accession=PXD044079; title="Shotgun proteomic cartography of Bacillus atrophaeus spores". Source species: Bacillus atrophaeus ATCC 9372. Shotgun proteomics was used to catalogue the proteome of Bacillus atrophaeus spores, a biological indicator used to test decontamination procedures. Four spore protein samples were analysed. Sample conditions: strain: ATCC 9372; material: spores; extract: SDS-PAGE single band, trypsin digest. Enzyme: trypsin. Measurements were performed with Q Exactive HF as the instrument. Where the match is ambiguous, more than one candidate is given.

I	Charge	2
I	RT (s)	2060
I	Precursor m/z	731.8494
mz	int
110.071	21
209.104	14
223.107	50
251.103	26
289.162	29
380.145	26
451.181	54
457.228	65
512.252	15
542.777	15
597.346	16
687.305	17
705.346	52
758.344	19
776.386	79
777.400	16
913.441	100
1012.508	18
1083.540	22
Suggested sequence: SYEAVHASVTENR
Confidence: confident, 99%
Mods: none
Calculated monoisotopic mass: 1461.6848 Da
Intensity explained: 91%
Backbone bonds with an ion: 7 of 12
Neutral mass: 1461.684 Da
Order not fixed by the main ion series: S1-Y2, S8-E11, N12-R13
Annotation: 110.071 imm H, 209.104 int. HA, 223.107 a2, 251.103 b2, 289.162 y2, 380.145 b3, 451.181 b4, 457.228 y8++, 687.305 b6, 705.346 y6, 758.344 b7, 776.386 y7, 913.441 y8, 1012.508 y9, 1083.540 y10